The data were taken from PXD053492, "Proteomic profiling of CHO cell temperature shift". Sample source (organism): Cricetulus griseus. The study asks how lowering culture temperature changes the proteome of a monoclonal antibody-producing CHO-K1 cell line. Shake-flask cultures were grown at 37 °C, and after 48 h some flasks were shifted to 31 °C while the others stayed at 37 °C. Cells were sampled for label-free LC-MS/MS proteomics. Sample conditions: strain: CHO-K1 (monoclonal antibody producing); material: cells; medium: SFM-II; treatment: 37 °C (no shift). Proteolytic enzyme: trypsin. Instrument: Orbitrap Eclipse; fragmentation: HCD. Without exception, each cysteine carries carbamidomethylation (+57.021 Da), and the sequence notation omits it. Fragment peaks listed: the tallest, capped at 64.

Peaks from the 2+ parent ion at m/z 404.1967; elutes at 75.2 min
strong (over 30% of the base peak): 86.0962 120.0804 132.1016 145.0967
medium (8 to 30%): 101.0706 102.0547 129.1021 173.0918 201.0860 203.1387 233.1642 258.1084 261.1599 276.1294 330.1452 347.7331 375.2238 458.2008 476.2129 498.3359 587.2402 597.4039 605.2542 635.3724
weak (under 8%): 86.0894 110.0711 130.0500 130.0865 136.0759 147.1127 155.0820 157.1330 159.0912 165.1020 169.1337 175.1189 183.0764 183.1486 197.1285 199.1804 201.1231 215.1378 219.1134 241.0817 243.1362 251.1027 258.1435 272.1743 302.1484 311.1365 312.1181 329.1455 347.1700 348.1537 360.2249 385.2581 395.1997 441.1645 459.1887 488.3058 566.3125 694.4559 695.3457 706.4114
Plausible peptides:
* EAFQEAL [95%]
Modified residues: none
Molecular formula: C36H54N8O13
Monoisotopic mass: 806.3810 Da
Precursor error: -2.7 ppm
Share of listed intensity explained: 57%
Backbone bonds with an ion: 5 of 6
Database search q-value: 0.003
Observed mass: 806.379 Da
Peptide ends: one end was not made by the enzyme
Residues the ladder does not order: E1-A2
Peak assignments:
  86.0962 imm(L/I)
  132.1016 y1
  120.0804 imm(F)
  173.0918 a2
  102.0547 a1
  258.1084 QE internal
  201.0860 b2
  203.1387 y2
  101.0706 imm(Q)
  605.2542 b5
  476.2129 b4
  330.1452 b3-H2O
  587.2402 b5-H2O
  458.2008 b4-H2O
  347.1700 AFQ internal
  183.0764 b2-H2O
  348.1537 b3
  459.1887 b4-NH3
  329.1455 QEA internal
  311.1365 QEA-H2O internal
  219.1134 AF internal